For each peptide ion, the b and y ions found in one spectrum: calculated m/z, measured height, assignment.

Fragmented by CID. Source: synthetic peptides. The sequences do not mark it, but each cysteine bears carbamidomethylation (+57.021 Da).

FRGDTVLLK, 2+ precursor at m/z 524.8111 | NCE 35
- 260.20 | 210 y2
- 287.20 | 50 y5++
- 304.18 | 40 b2
- 373.28 | 120 y3
- 395.22 | 40 b7++
- 451.28 | 20 y8++
- 451.76 | 10 b8++
- 472.35 | 10 y4
- 476.23 | 270 b4
- 573.40 | 230 y5
- 577.27 | 40 b5
- 676.34 | 390 b6
- 745.45 | 100 y7
- 789.43 | 1000 b7
- 901.55 | 30 y8
- 902.51 | 690 b8

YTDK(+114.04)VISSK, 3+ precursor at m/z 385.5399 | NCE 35
- 147.11 | 20 y1
- 217.63 | 230 y4++
- 234.14 | 40 y2
- 265.12 | 100 b2
- 267.17 | 50 y5++
- 311.65 | 90 b4++
- 321.18 | 800 y3
- 361.18 | 880 b5++
- 417.72 | 250 b6++
- 434.26 | 1000 y4
- 445.75 | 160 y7++
- 461.24 | 30 b7++
- 496.27 | 100 y8++
- 533.33 | 90 y5
- 622.28 | 60 b4
- 721.35 | 230 b5

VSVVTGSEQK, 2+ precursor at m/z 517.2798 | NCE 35
- 187.11 | 120 b2
- 275.17 | 40 y2
- 286.18 | 190 b3
- 385.24 | 260 b4
- 404.21 | 40 y3
- 424.23 | 190 y8++
- 467.75 | 240 y9++
- 486.29 | 160 b5
- 491.25 | 130 y4
- 543.31 | 40 b6
- 548.27 | 660 y5
- 630.35 | 10 b7
- 649.32 | 1000 y6
- 748.38 | 650 y7
- 759.39 | 20 b8
- 847.45 | 400 y8
- 887.45 | 50 b9
- 934.48 | 90 y9

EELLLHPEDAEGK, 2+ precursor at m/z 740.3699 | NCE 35
- 259.09 | 50 b2
- 333.18 | 30 y3
- 372.18 | 130 b3
- 373.17 | 20 y7++
- 404.21 | 190 y4
- 441.70 | 30 y8++
- 485.26 | 160 b4
- 498.24 | 40 y9++
- 519.24 | 100 y5
- 554.79 | 100 y10++
- 598.34 | 140 b5
- 611.33 | 300 y11++
- 648.28 | 70 y6
- 675.85 | 140 y12++
- 735.40 | 60 b6
- 745.34 | 310 y7
- 832.46 | 10 b7
- 882.40 | 1000 y8
- 961.50 | 50 b8
- 995.48 | 390 y9
- 1076.53 | 190 b9
- 1108.56 | 120 y10
- 1147.56 | 30 b10
- 1221.65 | 20 y11
- 1276.61 | 240 b11
- 1333.63 | 30 b12

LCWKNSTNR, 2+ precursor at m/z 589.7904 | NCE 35
- 175.12 | 20 y1
- 274.12 | 280 b2
- 289.16 | 30 y2
- 360.19 | 20 y6++
- 390.21 | 70 y3
- 453.23 | 390 y7++
- 460.20 | 120 b3
- 477.24 | 210 y4
- 533.25 | 660 y8++
- 591.28 | 20 y5
- 702.34 | 100 b5
- 719.38 | 460 y6
- 789.37 | 30 b6
- 890.42 | 30 b7
- 905.46 | 1000 y7
- 1004.46 | 50 b8

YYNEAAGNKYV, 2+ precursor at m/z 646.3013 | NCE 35
- 281.15 | 190 y2
- 327.13 | 80 b2
- 409.24 | 90 y3
- 426.22 | 40 y8++
- 441.18 | 30 b3
- 483.24 | 40 y9++
- 506.23 | 90 b9++
- 523.29 | 90 y4
- 564.77 | 50 y10++
- 570.22 | 130 b4
- 580.31 | 270 y5
- 587.76 | 1000 b10++
- 712.29 | 150 b6
- 722.38 | 120 y7
- 769.32 | 20 b7
- 851.43 | 50 y8
- 883.36 | 60 b8
- 965.47 | 250 y9
- 1011.45 | 420 b9
- 1128.53 | 10 y10
- 1174.52 | 110 b10

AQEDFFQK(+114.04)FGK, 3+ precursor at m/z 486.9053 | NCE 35
- 147.11 | 30 y1
- 176.10 | 10 y3++
- 200.10 | 230 b2
- 204.13 | 100 y2
- 297.17 | 40 y4++
- 329.15 | 40 b3
- 351.20 | 320 y3
- 361.20 | 90 y5++
- 434.74 | 190 y6++
- 444.17 | 90 b4
- 508.27 | 180 y7++
- 554.76 | 90 b8++
- 565.79 | 200 y8++
- 591.24 | 330 b5
- 593.34 | 440 y4
- 628.29 | 30 b9++
- 630.31 | 1000 y9++
- 656.80 | 50 b10++
- 694.34 | 90 y10++
- 721.40 | 240 y5
- 738.31 | 80 b6
- 866.37 | 20 b7
- 868.47 | 20 y6

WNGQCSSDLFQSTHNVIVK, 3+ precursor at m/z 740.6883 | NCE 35
- 246.18 | 20 y2
- 301.13 | 40 b2
- 358.15 | 20 b3
- 359.27 | 20 y3
- 449.26 | 20 y8++
- 458.33 | 10 y4
- 486.21 | 20 b4
- 513.29 | 30 y9++
- 572.38 | 30 y5
- 586.82 | 40 y10++
- 643.37 | 90 y11++
- 646.24 | 20 b5
- 700.88 | 50 y12++
- 709.44 | 80 y6
- 744.40 | 30 y13++
- 787.91 | 220 y14++
- 810.48 | 20 y7
- 867.93 | 520 y15++
- 881.87 | 10 b15++
- 897.52 | 60 y8
- 931.96 | 90 y16++
- 935.33 | 20 b8
- 960.47 | 1000 y17++
- 1017.49 | 160 y18++
- 1025.57 | 20 y9
- 1037.48 | 30 b18++
- 1172.64 | 10 y10